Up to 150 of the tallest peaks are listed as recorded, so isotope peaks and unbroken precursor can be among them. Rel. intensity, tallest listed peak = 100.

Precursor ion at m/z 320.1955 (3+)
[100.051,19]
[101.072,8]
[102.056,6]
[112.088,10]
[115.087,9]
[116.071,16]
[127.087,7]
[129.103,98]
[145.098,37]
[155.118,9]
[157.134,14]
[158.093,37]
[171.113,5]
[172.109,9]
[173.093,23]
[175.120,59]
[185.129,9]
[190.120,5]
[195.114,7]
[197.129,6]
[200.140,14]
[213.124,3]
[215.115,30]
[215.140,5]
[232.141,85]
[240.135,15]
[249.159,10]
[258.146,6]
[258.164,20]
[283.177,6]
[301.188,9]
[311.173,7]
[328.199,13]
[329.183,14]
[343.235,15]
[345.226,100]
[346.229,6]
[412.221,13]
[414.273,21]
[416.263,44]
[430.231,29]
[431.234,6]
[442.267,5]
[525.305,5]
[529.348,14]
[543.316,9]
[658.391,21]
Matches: {"TAKEIALGR": "99%"}
Modifications: none | Chemical formula: C41H75N13O13 | Calculated monoisotopic mass: 957.5607 Da | Mass error: +4.1 ppm | Bond coverage: 7 of 8 | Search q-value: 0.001 | Organism: Homo sapiens | Precursor neutral mass: 957.565 Da
Peak labels:
y1	175.12
y2	232.14
y3	345.23
y4	416.26
y5	529.35
y6	658.39
b2	173.09
b3	301.19
b4	430.23
b5	543.32
y1-NH3	158.09
y2-NH3	215.12
y3-NH3	328.20
b3-H2O	283.18
b4-H2O	412.22
b5-H2O	525.31
a2	145.10
internal IA-CO	157.13
internal LG	171.11
internal IA	185.13
internal AK	200.14
internal KE-H2O	240.14
internal KE	258.15
internal AKE-H2O	311.17
internal AKE	329.18
internal AKEI	442.27
immonium E	102.06
immonium R-NH3	112.09
y3 13C	346.23
b4 13C	431.23

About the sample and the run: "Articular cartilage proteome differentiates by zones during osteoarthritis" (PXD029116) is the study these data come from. Species: Homo sapiens. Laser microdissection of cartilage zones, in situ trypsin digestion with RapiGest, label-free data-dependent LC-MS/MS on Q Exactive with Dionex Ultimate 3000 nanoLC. Recorded for this sample: material: articular cartilage; extract: superficial zone. The digesting enzyme was trypsin. Mass spectrometer used: Q Exactive.